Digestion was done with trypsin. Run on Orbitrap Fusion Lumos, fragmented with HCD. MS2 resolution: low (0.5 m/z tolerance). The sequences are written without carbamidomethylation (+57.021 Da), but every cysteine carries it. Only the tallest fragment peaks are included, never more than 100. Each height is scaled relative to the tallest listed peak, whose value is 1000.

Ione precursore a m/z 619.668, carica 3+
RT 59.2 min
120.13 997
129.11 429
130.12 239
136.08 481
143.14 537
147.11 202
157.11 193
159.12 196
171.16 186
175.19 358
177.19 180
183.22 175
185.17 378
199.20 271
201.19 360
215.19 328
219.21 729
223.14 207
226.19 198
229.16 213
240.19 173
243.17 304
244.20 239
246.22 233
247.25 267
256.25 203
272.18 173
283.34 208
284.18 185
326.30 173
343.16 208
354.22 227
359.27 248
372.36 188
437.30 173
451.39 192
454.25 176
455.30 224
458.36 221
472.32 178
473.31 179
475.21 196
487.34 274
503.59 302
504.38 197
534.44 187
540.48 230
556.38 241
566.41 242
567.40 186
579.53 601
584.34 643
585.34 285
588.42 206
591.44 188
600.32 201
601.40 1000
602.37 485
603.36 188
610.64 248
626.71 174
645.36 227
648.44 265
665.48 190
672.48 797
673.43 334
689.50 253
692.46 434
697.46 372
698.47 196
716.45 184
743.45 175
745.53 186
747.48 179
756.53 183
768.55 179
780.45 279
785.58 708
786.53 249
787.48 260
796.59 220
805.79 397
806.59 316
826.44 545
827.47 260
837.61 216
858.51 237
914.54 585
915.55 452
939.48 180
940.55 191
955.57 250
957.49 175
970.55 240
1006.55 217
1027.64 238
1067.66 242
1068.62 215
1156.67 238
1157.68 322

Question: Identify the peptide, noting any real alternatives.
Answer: {"FVPGAGATEIELANQIAR": "very strong"}

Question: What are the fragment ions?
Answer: {"imm. F": 120.13, "y1": 175.19, "a2": 219.21, "b2-18 or y2-17": 229.16, "y2": 246.22, "b2": 247.25, "y3": 359.27, "b5": 472.32, "y4": 487.34, "b12-18^2 or y5-17": 584.34, "b7": 600.32, "y5": 601.40, "y5 13C": 602.37, "y6": 672.48, "y6 13C": 673.43, "y7": 785.58, "y7 13C": 786.53, "y8": 914.54, "y9": 1027.64, "y10": 1156.67}

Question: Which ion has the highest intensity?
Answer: At m/z 601.40: y5, corresponding to the last 5 residues (NQIAR), charge 1+.

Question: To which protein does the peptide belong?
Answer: T-complex protein 1 subunit theta (A0A913XV80), residues 385 to 402.

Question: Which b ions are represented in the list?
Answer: b2, b5 and b7.

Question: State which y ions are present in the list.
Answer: y1, y2, y3, y4, y5, y6, y7, y8, y9 and y10.